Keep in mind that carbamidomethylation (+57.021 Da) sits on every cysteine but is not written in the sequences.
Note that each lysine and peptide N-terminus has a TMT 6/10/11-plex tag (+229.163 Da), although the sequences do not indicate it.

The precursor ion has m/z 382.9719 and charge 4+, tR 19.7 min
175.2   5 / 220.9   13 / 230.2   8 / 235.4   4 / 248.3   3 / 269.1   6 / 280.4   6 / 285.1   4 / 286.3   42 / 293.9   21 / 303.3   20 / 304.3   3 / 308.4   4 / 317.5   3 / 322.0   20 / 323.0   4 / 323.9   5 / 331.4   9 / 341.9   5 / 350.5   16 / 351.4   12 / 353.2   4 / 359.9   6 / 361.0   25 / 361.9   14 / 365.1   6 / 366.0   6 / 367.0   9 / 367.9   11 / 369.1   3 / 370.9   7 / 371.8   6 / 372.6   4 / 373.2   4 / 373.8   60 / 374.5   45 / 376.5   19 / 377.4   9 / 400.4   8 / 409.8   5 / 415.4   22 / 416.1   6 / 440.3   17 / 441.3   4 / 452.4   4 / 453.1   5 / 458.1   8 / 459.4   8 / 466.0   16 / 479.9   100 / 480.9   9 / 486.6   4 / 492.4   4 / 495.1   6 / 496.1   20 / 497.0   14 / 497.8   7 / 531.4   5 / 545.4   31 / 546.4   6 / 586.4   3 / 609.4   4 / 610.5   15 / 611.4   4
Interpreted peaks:
- 175.2: y(1)
- 220.9: y(3)++
- 286.3: y(4)++
- 303.3: y(2)
- 350.5: y(5)++ or b(2)++
- 415.4: y(6)++ or b(3)++
- 440.3: y(3)
- 441.3: y(3) isotope
- 479.9: b(4)++
- 545.4: b(5)++
Suggested sequence: KLEEMHQR [confident, 99%]
Mods: only the fixed ones | Calculated monoisotopic mass: 1527.8597 Da | Precursor error: -0.8 ppm | Explained intensity: 34% | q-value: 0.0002 | Protein's organism: Homo sapiens | Precursor neutral mass: 1527.858 Da | Order not shown by the fragments: K1-E4

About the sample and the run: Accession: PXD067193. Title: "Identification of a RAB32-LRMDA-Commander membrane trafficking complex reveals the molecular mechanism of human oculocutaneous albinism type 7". Organism: Homo sapiens. Recorded for this sample: material: GFP-trap pulldown from cultured cells; treatment: GFP-trap pull-down; method: TMT 10plex, high-pH fractionated, SPS-MS3, Proteome Discoverer result file. The enzyme used for digestion was trypsin. The technique used to fragment the peptides was CID. Low-resolution MS/MS; allow 0.5 m/z on fragment masses.